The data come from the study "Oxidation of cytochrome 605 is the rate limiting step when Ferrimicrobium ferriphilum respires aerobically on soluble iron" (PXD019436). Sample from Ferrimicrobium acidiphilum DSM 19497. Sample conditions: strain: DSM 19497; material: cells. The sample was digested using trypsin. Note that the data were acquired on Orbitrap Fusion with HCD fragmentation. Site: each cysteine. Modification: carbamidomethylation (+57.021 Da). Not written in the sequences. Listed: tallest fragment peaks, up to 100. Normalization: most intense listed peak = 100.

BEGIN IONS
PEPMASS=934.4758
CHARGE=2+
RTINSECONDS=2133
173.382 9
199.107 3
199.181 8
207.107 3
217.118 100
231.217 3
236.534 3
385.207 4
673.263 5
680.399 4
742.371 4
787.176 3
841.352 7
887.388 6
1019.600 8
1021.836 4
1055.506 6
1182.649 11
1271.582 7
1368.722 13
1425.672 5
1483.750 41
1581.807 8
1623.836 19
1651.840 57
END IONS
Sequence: LLEQLTIAHYAN[Deamidated]DPAPT
P(correct): 90%
Formula: C84H130N20O28
Theoretical neutral mass: 1866.9363 Da
Precursor mass error: +0.4 ppm
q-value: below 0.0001
Protein: PBP domain-containing protein (FEAC_05050, A0A0D8FYS0)
Protein positions: 300-316
Peak identities: 217.118 y(2); 1651.840 b(15); 1483.750 b(13); 1623.836 a(15); 1368.722 b(12); 1182.649 b(10); 199.181 a(2); 1019.600 b(9); 1271.582 y(12); 742.371 b(13)^2; 385.207 y(4); 680.399 b(6)-H2O; 199.107 y(2)-H2O